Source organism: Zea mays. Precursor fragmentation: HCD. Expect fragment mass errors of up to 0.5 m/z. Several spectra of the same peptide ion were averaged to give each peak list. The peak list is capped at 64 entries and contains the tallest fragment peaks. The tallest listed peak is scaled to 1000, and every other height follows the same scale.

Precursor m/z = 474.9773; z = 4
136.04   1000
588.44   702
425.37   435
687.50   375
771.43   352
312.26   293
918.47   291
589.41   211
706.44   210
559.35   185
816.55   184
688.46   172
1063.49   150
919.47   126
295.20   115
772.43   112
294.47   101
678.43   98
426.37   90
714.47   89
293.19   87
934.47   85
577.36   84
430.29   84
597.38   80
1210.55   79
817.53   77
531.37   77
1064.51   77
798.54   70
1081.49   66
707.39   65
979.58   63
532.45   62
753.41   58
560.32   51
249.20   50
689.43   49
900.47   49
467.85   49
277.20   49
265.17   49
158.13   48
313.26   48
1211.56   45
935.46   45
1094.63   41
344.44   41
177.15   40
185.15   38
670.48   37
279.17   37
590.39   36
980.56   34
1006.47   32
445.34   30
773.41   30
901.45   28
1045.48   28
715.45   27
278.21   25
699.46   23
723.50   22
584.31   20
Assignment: FGTRDEPDYEVYLHR
Probability: 99%
PTMs: none | Elemental formula: C85H121N23O27 | Explained intensity: 71% | Order not shown by the fragments: F1-D5, H14-R15
Peak labels:
312.26 y2
425.37 y3
588.44 y4
687.50 y5
344.44 y5++
816.55 y6
979.58 y7
1094.63 y8
577.36 b5
706.44 b6
918.47 b8
1081.49 b9
1210.55 b10
670.48 y5-NH3
798.54 y6-H2O
445.34 b4-NH3
559.35 b5-H2O
900.47 b8-H2O
1063.49 b9-H2O
177.15 a2
678.43 a6
136.04 Imm-Y
426.37 y3 13C
589.41 y4 13C
688.46 y5 13C
707.39 b6 13C
817.53 y6 13C
919.47 b8 13C
980.56 y7 13C
1211.56 b10 13C